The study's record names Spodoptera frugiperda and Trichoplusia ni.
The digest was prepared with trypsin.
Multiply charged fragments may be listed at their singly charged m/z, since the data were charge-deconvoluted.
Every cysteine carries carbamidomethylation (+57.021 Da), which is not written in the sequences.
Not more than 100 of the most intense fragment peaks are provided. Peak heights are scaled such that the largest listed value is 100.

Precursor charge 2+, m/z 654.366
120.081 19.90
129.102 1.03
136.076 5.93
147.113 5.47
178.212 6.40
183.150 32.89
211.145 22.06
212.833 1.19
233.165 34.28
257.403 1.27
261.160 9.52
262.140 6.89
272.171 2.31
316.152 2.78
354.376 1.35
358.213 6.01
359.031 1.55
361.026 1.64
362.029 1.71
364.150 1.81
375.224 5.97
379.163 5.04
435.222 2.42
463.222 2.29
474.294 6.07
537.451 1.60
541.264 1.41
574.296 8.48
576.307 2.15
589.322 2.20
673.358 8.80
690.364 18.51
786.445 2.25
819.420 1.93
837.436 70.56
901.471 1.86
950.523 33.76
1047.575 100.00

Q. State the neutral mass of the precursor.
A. Result 1306.717 Da; calc: (m/z − 1.00728) × 2.

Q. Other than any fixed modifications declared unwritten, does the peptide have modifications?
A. None.

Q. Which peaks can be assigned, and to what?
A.
y1 147.113
y2 262.140
y3 375.224
y4 474.294
y5 589.322
y6 690.364
y7 837.436
y8 950.523
y9 1047.575
b2 261.160
b3 358.213
y1-H2O 129.102
y7-H2O 819.420
a2 233.165
internal LP-CO 183.150
internal LP 211.145
internal TDV 316.152
internal FTD 364.150
internal FTDV 463.222
internal PLFTDV 673.358
imm(F) 120.081

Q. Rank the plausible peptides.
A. {"FLPLFTDVIDK": 0.99}

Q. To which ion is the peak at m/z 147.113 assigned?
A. The signal at m/z 147.113 is annotated y1: the last residue (K), charge 1+.

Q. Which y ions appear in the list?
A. y1, y2, y3, y4, y5, y6, y7, y8 and y9.

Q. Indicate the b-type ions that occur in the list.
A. b2 and b3.